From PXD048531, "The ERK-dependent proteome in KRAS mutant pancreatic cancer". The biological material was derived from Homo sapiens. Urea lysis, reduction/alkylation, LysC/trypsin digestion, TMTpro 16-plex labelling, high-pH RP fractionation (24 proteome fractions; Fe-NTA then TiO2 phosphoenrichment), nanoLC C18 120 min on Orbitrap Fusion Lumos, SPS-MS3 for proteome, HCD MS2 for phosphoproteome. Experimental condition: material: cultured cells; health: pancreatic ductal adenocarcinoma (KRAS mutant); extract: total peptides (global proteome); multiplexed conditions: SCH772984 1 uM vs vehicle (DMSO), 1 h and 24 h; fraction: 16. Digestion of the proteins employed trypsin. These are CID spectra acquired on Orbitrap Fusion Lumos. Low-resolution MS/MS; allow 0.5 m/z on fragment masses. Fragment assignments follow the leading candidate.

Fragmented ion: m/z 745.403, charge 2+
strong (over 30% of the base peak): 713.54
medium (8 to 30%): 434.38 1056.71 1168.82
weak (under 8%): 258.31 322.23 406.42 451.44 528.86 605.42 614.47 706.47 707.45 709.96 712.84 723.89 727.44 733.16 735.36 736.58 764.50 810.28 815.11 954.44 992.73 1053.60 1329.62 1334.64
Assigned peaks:
322.23	y2
1056.71	y10
434.38	b1
1168.82	b9
406.42	a1
713.54	a4
736.58	prec-H2O 2+
Ranking:
* (tmtpro)-EPPLGGVVDM(ox)R (good, 90%)
Modified residues: a TMTpro tag on the N-terminus and oxidation on M10; Chemical formula: C58[13C]7H109N15[15N]2O20S; Backbone bonds with an ion: 2 of 10; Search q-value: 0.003; Protein: SHC-transforming protein 1 (SHC1, P29353); Protein positions: 357-367; Organism: Homo sapiens; Stretches of unproven order: P2-D9, M10-R11